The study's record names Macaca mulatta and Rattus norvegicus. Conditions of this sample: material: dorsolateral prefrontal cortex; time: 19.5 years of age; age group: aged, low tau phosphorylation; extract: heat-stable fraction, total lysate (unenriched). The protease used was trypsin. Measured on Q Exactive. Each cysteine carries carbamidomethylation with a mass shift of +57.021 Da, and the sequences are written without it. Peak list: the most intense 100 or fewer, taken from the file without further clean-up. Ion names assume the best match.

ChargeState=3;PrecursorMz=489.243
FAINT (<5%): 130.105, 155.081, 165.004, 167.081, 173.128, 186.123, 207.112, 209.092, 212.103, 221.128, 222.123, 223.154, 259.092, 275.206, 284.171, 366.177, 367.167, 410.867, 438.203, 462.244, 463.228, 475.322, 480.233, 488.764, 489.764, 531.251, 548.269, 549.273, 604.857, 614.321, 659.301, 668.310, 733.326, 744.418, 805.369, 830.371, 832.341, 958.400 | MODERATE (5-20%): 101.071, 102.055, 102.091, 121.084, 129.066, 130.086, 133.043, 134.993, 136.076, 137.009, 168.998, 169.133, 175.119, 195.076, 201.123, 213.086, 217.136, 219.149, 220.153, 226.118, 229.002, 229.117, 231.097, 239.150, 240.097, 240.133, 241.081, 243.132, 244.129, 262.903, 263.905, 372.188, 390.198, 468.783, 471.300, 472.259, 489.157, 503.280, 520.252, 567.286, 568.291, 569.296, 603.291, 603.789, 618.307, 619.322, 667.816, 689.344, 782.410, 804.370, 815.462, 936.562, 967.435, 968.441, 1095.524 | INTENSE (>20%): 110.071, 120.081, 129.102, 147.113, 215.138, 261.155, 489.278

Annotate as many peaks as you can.
147.11,y1+
261.16,y2+
390.20,y3+
503.28,y4+
618.31,y5+
689.34,y6+
804.37,y7+
967.44,y8+
1095.52,y9+
548.27,y9++
243.13,b2+
603.29,b10++
129.10,y1-H2O+
130.09,y1-NH3+
244.13,y2-NH3+
372.19,y3-H2O+
667.82,y11-H2O++
215.14,a2+
101.07,imm Q
102.06,imm E
136.08,imm Y
130.11,y1-H2O+ isotope
603.79,b10++ isotope
805.37,y7+ isotope
968.44,y8+ isotope

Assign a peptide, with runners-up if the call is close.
{"IEQKYDADLENK": 0.99}

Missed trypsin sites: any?
Yes: after K4 (1 in all).

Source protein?
Transgelin-3 (Tagln3, P37805, Rattus norvegicus), residues 18 to 29; number of other genes with the same peptide: 2.